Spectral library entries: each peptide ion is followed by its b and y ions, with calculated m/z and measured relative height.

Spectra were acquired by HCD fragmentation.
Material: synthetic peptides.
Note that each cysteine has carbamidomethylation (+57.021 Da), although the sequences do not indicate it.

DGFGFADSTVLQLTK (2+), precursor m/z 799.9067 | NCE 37
147.113 | 420 (y1)
173.056 | 240 (b2)
248.160 | 799 (y2)
320.124 | 849 (b3)
361.245 | 819 (y3)
377.146 | 759 (b4)
489.303 | 749 (y4)
595.251 | 50 (b6)
602.387 | 999 (y5)
640.348 | 10 (y12^2)
701.456 | 260 (y6)
710.278 | 20 (b7)
802.503 | 210 (y7)
889.535 | 390 (y8)
1004.562 | 480 (y9)
1075.599 | 619 (y10)
1222.668 | 120 (y11)
1279.689 | 200 (y12)

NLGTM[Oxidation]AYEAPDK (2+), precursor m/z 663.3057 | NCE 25
147.113 | 20 (y1)
228.134 | 380 (b2)
285.156 | 50 (b3)
359.193 | 280 (y3)
386.203 | 60 (b4)
430.230 | 180 (y4)
470.708 | 40 (y8^2)
521.232 | 50 (y9^2)
533.239 | 30 (b5)
549.742 | 60 (y10^2)
559.272 | 90 (y5)
604.276 | 20 (b6)
606.284 | 180 (y11^2)
722.336 | 130 (y6)
793.373 | 200 (y7)
896.382 | 30 (b8)
940.408 | 190 (y8)
967.419 | 40 (b9)
1041.456 | 140 (y9)
1098.477 | 999 (y10)

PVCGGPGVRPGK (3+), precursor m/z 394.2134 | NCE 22
147.113 | 20 (y1)
197.128 | 170 (b2)
301.187 | 50 (y3)
355.719 | 90 (y7^2)
357.159 | 50 (b3)
384.230 | 40 (y8^2)
412.741 | 140 (y9^2)
440.727 | 40 (b9^2)
457.288 | 50 (y4)
471.202 | 70 (b5)
492.756 | 999 (y10^2)
517.764 | 50 (b11^2)
542.290 | 260 (y11^2)
556.357 | 20 (y5)
613.378 | 70 (y6)
625.276 | 20 (b7)
710.431 | 60 (y7)
767.452 | 30 (y8)
824.474 | 50 (y9)

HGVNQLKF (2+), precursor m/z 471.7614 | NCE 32
166.086 | 190 (y1)
195.088 | 220 (b2)
268.632 | 40 (b5^2)
294.156 | 170 (b3)
294.181 | 290 (y2)
408.199 | 280 (b4)
536.258 | 999 (b5)
649.342 | 749 (b6)
777.437 | 40 (b7)
805.457 | 130 (y7)

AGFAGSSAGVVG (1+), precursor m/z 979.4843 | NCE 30
276.134 | 538 (b3)
347.171 | 551 (b4)
404.193 | 679 (b5)
491.225 | 410 (b6)
578.257 | 295 (b7)
649.294 | 243 (b8)
706.315 | 794 (b9)
805.384 | 999 (b10)
904.452 | 282 (b11)

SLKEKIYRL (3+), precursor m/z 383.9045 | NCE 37
132.102 | 130 (y1)
201.123 | 50 (b2)
288.203 | 90 (y2)
329.218 | 20 (b3)
346.726 | 30 (y5^2)
451.266 | 999 (y3)
458.261 | 110 (b4)
475.295 | 90 (y7^2)
564.350 | 519 (y4)
692.445 | 440 (y5)
821.488 | 549 (y6)
949.583 | 30 (y7)

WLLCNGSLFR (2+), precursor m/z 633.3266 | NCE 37
175.119 | 220 (y1)
300.171 | 300 (b2)
322.187 | 40 (y2)
427.203 | 20 (y7^2)
435.271 | 50 (y3)
522.303 | 30 (y4)
579.325 | 170 (y5)
693.368 | 330 (y6)
853.398 | 669 (y7)
966.483 | 999 (y8)
1079.567 | 350 (y9)

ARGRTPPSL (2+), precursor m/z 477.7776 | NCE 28
132.102 | 120 (y1)
228.146 | 80 (b2)
271.662 | 40 (b5^2)
285.167 | 40 (b3)
316.187 | 200 (y3)
368.714 | 40 (b7^2)
412.230 | 240 (b8^2)
413.239 | 999 (y4)
441.268 | 80 (b4)
442.259 | 120 (y8^2)
514.287 | 80 (y5)
727.410 | 440 (y7)

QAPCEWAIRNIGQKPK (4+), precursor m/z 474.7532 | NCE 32
147.113 | 220 (y1)
200.103 | 120 (b2)
244.166 | 559 (y2)
279.174 | 20 (y5^2)
297.156 | 50 (b3)
335.716 | 10 (y6^2)
351.889 | 20 (y9^3)
372.261 | 80 (y3)
375.568 | 30 (y10^3)
437.595 | 20 (y11^3)
470.788 | 100 (y8^2)
500.319 | 50 (y4)
527.330 | 390 (y9^2)
533.952 | 60 (y13^3)
562.849 | 999 (y10^2)
566.303 | 599 (y14^3)
583.967 | 20 (b15^3)
586.229 | 60 (b5)
655.888 | 450 (y11^2)
670.425 | 20 (y6)
720.410 | 230 (y12^2)
800.425 | 250 (y13^2)
848.951 | 10 (y14^2)

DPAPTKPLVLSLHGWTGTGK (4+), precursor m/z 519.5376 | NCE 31
147.113 | 300 (y1)
204.134 | 120 (y2)
213.087 | 759 (b2)
284.124 | 529 (b3)
305.182 | 40 (y3)
362.203 | 80 (y4)
422.209 | 320 (y8^2)
463.251 | 150 (y5)
478.751 | 50 (y9^2)
482.225 | 30 (b5)
489.277 | 180 (y14^3)
522.267 | 230 (y10^2)
531.975 | 90 (y15^3)
565.658 | 50 (y16^3)
578.809 | 440 (y11^2)
598.009 | 999 (y17^3)
610.320 | 30 (b6)
621.688 | 390 (y18^3)
628.343 | 330 (y12^2)
649.330 | 100 (y6)
654.039 | 20 (y19^3)
684.885 | 80 (y13^2)
685.396 | 110 (b13^2)
706.352 | 480 (y7)
733.412 | 829 (y14^2)
797.459 | 140 (y15^2)
820.456 | 30 (b8)
843.411 | 220 (y8)
847.983 | 110 (y16^2)
956.495 | 60 (y9)
1043.527 | 120 (y10)
1156.611 | 70 (y11)
1255.679 | 40 (y12)

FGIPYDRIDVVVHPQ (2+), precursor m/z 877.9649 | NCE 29
147.076 | 77 (y1)
244.129 | 999 (y2)
318.181 | 13 (b3)
381.188 | 154 (y3)
480.257 | 38 (y4)
531.806 | 64 (y9^2)
579.325 | 26 (y5)
588.806 | 38 (b10^2)
638.340 | 51 (b11^2)
678.393 | 38 (y6)
687.874 | 26 (b12^2)
719.378 | 90 (y12^2)
756.404 | 218 (b13^2)
804.930 | 26 (b14^2)
1062.605 | 26 (y9)
1077.536 | 64 (b9)
1176.605 | 38 (b10)
1275.673 | 90 (b11)
1374.742 | 346 (b12)
1437.749 | 26 (y12)
1511.801 | 423 (b13)

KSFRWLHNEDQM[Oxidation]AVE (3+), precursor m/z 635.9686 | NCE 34
148.060 | 609 (y1)
247.129 | 190 (y2)
409.737 | 10 (b6^2)
465.201 | 30 (y4)
478.267 | 90 (b7^2)
519.304 | 30 (b4)
535.288 | 90 (b8^2)
599.809 | 110 (b9^2)
657.323 | 609 (b10^2)
705.383 | 30 (b5)
721.352 | 999 (b11^2)
794.870 | 350 (b12^2)
818.467 | 70 (b6)
830.388 | 190 (b13^2)
879.923 | 30 (b14^2)
955.526 | 80 (b7)
1069.569 | 20 (b8)
1198.612 | 20 (b9)
1313.639 | 30 (b10)